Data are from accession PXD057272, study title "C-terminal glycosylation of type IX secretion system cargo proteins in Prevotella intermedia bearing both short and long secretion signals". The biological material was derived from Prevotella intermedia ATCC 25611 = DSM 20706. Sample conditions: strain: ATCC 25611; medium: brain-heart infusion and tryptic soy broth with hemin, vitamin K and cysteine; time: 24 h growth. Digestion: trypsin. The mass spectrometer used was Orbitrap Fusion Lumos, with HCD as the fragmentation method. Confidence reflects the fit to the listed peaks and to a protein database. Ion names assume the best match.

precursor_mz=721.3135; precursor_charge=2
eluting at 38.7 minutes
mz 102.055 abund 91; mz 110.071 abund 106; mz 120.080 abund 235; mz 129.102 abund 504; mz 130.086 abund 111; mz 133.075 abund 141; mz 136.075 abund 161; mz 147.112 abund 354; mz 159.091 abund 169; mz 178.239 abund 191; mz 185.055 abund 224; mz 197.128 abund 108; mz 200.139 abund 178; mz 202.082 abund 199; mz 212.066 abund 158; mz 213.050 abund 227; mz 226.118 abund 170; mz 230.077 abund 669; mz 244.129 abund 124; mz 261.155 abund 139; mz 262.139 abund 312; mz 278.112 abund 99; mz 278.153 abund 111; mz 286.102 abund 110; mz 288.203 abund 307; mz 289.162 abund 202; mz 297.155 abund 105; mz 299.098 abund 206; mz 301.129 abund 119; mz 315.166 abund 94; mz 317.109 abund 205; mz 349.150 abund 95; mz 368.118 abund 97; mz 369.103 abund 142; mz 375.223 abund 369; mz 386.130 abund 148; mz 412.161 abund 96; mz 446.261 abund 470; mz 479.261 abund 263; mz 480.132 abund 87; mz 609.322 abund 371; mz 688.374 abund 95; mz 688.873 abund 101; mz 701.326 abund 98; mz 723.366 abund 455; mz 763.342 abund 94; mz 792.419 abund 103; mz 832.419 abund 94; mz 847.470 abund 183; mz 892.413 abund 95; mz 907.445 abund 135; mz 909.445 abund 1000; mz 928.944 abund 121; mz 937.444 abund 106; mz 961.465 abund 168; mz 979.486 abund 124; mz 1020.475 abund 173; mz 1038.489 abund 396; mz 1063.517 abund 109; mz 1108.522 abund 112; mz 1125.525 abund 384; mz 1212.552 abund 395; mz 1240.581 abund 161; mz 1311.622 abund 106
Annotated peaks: 147.11 y1 +K, 262.14 y2 +D, 375.22 y3 +L, 446.26 y4 +A, 609.32 y5 +Y, 723.37 y6 +N, 909.45 y7 +W, 1038.49 y8 +E, 1125.53 y9 +S, 1212.55 y10 +S, 230.08 b2 +DN, 317.11 b3 +S, 129.10 y1-H2O, 130.09 y1-NH3, 244.13 y2-H2O, 892.41 y7-NH3, 1020.48 y8-H2O, 212.07 b2-H2O, 213.05 b2-NH3, 299.10 b3-H2O, 386.13 b4-H2O, 202.08 a2, 278.11 NY internal, 301.13 WN internal, 349.15 NYA internal, 102.06 immonium E, 136.08 immonium Y, 159.09 immonium W
Likeliest peptide: DNSSEWNYALDK
Est. probability: 0.99
Modified residues: none | Chemical formula: C62H88N16O24 | Mass error: -2.3 ppm | Share of listed intensity explained: 62% | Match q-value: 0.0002 | Measured neutral mass: 1440.612 Da